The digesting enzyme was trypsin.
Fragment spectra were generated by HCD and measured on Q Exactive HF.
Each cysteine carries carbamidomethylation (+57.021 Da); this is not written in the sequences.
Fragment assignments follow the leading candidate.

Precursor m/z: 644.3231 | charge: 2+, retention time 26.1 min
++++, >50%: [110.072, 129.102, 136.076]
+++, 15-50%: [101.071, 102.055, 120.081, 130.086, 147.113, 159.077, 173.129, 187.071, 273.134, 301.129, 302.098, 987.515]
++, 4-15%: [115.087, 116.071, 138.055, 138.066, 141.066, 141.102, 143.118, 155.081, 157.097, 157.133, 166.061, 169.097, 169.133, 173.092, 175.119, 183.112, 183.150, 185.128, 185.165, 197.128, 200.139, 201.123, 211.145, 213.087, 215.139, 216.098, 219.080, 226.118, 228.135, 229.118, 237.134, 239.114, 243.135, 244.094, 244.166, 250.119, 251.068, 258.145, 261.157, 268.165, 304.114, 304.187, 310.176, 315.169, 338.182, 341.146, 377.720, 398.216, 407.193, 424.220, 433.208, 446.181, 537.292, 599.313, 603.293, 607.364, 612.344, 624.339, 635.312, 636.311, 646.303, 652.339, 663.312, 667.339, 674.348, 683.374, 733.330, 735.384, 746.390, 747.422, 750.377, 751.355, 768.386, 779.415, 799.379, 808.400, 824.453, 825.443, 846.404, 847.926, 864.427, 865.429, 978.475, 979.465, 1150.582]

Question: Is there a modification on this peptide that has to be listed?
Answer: Modifications to report: none.

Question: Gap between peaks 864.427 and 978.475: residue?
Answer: A gap of 114.048 fits asparagine (N), residue mass 114.043.

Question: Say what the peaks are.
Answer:
y1 +K	147.113
y2 +Y	310.176
y3 +N	424.220
y5 +SI	624.339
y7 +SI	824.453
y8 +Y	987.515
y9 +Y	1150.582
b2 +HY	301.129
b6	751.355
b7 +I	864.427
b8 +N	978.475
y1-H2O	129.102
y1-NH3	130.086
y3-NH3	407.193
b3-H2O	446.181
b5-H2O	646.303
b6-H2O	733.330
b7-H2O	846.404
a2	273.134
prec-H2O(2+)	635.312
internal SIN	315.169
immonium H	110.072
immonium Y	136.076
b7 13C	865.429

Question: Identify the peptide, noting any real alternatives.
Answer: HYYSISINYK
Assignment confidence: high, 99%
Looks chimeric with: THVSLETFSNEATLHNK [z=3] - b2 239.114, y2 261.157, b3 338.182, y3 398.216, y5 612.344, b6 667.339, b7 768.386